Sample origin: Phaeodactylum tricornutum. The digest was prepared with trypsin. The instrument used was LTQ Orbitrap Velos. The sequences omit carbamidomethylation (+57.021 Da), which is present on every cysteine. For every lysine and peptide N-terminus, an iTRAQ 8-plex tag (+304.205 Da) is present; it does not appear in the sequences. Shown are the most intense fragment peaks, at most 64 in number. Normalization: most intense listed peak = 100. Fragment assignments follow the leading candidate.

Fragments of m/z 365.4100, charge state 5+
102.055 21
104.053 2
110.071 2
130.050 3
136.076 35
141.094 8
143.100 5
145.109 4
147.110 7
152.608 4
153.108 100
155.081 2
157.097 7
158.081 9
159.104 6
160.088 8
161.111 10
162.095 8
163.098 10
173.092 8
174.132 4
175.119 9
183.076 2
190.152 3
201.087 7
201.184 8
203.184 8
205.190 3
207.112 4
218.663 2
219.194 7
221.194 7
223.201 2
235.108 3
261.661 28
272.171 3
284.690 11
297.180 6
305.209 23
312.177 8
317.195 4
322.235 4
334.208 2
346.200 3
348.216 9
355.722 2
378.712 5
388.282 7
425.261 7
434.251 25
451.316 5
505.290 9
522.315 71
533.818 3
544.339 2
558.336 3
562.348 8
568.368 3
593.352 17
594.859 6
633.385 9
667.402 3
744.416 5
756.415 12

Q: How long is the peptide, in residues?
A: Number of residues: 13.

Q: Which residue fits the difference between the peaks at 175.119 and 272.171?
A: Gap 97.052: proline (P), residue mass 97.053.

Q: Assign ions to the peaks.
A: y4 = 522.315, y4^2 = 261.661, b1 = 434.251, intact tag = 305.209, immonium E = 102.055, b2 = 505.290, y1 = 175.119, b7^2 = 558.336, y2 = 272.171, immonium H = 110.071

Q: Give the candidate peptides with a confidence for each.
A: Q[+0.9840]AELLVREGLHPR 0.85